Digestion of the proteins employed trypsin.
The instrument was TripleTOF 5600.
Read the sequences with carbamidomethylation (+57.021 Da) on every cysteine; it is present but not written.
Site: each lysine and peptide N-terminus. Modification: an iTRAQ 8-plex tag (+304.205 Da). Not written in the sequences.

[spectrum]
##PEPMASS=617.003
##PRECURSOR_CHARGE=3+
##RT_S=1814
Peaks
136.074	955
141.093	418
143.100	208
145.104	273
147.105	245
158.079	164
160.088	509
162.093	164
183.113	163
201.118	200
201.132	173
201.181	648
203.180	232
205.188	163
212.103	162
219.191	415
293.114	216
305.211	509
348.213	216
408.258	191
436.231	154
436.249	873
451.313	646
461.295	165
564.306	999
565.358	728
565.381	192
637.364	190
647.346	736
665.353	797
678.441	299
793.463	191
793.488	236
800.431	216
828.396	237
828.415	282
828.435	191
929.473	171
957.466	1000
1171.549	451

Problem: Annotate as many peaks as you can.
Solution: {"451.313": "y1", "565.358": "y2", "678.441": "y3", "793.463": "y4", "436.249": "b1", "564.306": "b2", "665.353": "b3", "828.415": "b4", "1171.549": "b7", "647.346": "b3-H2O", "408.258": "a1", "637.364": "a3", "136.074": "Imm-Y", "305.211": "intact tag"}

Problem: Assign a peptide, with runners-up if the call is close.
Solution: MQTYEVDLNK
Reliability: firm

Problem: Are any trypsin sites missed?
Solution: None.

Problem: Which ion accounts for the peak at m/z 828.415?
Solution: The m/z 828.415 peak is b4, meaning the first 4 residues (MQTY), charge 1+.